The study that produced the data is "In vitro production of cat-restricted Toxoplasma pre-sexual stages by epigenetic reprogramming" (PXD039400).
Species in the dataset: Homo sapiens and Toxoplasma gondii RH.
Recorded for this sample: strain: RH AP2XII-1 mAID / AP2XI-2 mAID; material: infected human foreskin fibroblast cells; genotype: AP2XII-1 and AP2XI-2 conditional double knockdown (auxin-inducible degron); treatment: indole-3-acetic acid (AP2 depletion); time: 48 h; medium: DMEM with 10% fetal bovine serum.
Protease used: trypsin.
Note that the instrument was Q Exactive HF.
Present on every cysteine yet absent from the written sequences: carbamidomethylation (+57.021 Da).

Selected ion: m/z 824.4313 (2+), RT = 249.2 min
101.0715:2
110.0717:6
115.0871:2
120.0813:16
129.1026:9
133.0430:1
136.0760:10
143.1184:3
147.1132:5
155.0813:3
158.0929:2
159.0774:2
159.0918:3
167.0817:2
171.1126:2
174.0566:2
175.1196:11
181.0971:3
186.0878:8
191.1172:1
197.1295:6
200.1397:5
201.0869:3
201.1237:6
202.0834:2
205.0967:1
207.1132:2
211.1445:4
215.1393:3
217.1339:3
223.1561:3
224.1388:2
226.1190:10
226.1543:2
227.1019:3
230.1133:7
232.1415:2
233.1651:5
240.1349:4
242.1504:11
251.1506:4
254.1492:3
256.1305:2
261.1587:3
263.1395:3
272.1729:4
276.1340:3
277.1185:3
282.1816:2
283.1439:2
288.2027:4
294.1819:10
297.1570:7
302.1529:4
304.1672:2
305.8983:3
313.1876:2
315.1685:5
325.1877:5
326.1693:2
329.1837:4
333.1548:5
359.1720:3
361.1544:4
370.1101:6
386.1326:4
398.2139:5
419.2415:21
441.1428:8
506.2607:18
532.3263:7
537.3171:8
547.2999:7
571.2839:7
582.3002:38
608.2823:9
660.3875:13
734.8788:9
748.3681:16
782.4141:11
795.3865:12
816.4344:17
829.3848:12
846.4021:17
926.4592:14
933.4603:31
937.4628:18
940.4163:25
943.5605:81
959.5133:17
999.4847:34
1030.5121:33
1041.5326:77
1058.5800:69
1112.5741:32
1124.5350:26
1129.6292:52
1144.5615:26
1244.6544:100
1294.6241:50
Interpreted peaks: y11 at 1244.6544, y8 at 943.5605, y9 at 1058.5800, y10 at 1129.6292, y3 at 419.2415, imm F at 120.0813, y5 at 660.3875, y1 at 175.1196, b2 at 186.0878, y4 at 532.3263, b3 at 333.1548, a2 at 158.0929, imm Q at 101.0715
ID: GQFADADGLLQLPFR (confident)
Modifications: none
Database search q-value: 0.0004
Residues whose order the peaks leave open: G1-Q2, G8-L10, P13-F14